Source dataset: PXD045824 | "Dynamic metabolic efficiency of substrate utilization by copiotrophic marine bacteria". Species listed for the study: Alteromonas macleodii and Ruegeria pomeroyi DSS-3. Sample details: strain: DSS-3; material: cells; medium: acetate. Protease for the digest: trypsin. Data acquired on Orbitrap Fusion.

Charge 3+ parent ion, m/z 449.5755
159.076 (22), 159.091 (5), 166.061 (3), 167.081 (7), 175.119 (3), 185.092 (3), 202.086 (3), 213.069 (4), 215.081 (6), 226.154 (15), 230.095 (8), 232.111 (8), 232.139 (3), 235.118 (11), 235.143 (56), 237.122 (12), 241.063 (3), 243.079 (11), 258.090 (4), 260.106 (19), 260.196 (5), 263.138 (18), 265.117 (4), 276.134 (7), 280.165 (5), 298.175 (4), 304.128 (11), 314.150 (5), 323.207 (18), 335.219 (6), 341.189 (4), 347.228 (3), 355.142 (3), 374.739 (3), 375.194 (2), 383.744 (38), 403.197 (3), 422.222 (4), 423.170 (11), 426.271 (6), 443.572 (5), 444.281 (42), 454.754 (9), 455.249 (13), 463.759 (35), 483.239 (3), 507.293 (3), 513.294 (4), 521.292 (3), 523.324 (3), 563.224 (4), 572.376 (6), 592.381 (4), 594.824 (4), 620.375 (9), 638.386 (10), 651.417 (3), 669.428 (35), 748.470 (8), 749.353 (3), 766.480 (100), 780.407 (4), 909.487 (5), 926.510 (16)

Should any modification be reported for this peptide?
Yes. On the peptide: carbamidomethylation on C5.

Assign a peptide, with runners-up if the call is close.
GTYVC(+57.02)PPKPSLK (99%)

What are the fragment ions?
159.076: b2, 167.081: internal PS-H2O, 185.092: internal PS, 226.154: internal PK, 230.095: internal C(+57.02)P-CO, 232.111: internal VC(+57.02)-CO, 235.143: internal YV-CO, 237.122: internal TY-CO, 258.090: internal C(+57.02)P, 260.106: internal VC(+57.02), 260.196: y2, 263.138: internal YV, 265.117: internal TY, 280.165: internal PSL-H2O, 298.175: internal PSL, 304.128: b3-H2O, 323.207: internal PPK, 335.219: y6++, 347.228: y3, 355.142: internal C(+57.02)PP, 374.739: y7-H2O++, 383.744: y7++, 403.197: b4-H2O, 423.170: internal YVC(+57.02), 426.271: y4-H2O, 443.572: p-H2O+++, 444.281: y4, 454.754: y8-H2O++, 455.249: y8-NH3++, 463.759: y8++, 483.239: internal C(+57.02)PPK, 507.293: internal PPKPS, 513.294: y9++, 523.324: internal PKPSL, 563.224: b5-H2O, 572.376: y5, 594.824: y10++, 620.375: internal PPKPSL, 651.417: y6-H2O, 669.428: y6, 748.470: y7-H2O, 766.480: y7, 909.487: y8-NH3, 926.510: y8

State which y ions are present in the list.
y2, y3, y4, y5, y6, y7, y8, y9 and y10.